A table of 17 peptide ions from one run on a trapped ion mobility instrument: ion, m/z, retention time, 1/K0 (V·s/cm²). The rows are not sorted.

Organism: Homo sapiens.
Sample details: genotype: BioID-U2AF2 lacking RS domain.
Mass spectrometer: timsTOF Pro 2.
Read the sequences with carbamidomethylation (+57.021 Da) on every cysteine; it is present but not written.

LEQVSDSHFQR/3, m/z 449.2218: 33.4 min, 1/K0 0.818
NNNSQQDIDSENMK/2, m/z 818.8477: 31.8 min, 1/K0 1.043
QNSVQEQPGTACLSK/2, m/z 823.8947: 35.9 min, 1/K0 1.059
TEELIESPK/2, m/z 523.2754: 42.1 min, 1/K0 0.898
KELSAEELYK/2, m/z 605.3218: 40.8 min, 1/K0 0.929
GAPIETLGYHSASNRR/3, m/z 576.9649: 35.8 min, 1/K0 0.893
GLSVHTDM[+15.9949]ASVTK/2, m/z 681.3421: 34.1 min, 1/K0 0.981
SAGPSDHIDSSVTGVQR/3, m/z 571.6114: 39.7 min, 1/K0 0.833
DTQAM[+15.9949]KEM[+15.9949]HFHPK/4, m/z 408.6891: 26.7 min, 1/K0 0.733
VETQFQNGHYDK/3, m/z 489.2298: 30.8 min, 1/K0 0.808
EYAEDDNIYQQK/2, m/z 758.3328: 41.5 min, 1/K0 1.031
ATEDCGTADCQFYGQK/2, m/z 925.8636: 40.5 min, 1/K0 1.093
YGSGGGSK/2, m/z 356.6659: 9.0 min, 1/K0 0.715
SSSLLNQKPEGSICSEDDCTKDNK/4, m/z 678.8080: 42.1 min, 1/K0 0.973
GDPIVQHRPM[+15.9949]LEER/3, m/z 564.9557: 36.9 min, 1/K0 0.852
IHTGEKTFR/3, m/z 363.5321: 24.6 min, 1/K0 0.719
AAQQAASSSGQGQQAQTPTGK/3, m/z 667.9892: 25.3 min, 1/K0 0.898